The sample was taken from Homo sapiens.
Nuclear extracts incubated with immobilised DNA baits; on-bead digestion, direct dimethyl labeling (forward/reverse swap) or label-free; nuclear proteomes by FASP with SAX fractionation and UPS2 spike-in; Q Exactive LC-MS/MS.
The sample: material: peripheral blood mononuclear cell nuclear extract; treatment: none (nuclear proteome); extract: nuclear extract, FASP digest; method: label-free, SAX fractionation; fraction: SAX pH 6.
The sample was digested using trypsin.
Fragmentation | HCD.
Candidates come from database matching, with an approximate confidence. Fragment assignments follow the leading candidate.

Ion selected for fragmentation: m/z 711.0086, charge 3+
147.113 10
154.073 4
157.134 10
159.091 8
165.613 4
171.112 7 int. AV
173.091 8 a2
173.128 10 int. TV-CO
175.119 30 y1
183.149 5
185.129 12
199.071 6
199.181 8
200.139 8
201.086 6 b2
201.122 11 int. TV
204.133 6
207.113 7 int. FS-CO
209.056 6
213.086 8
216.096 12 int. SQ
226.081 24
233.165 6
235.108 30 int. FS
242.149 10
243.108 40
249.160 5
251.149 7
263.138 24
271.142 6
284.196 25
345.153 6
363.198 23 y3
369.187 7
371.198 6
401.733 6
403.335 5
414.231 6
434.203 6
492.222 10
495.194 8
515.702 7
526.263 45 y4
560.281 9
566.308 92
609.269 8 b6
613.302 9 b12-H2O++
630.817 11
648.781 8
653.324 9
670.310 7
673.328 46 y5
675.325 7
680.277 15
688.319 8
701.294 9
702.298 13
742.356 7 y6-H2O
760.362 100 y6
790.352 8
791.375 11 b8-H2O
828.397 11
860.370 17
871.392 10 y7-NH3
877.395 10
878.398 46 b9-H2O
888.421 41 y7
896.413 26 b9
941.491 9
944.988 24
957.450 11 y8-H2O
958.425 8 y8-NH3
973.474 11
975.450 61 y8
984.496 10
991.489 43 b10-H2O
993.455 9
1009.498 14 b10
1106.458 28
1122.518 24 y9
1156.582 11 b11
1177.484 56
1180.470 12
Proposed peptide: EAVDGHTVSIFSQSFYTSR [high, 99%]
Formula: C94H139N25O32; Source protein: TNF receptor-associated factor 5 (TRAF5, O00463); Species: Homo sapiens; Measured neutral mass: 2130.004 Da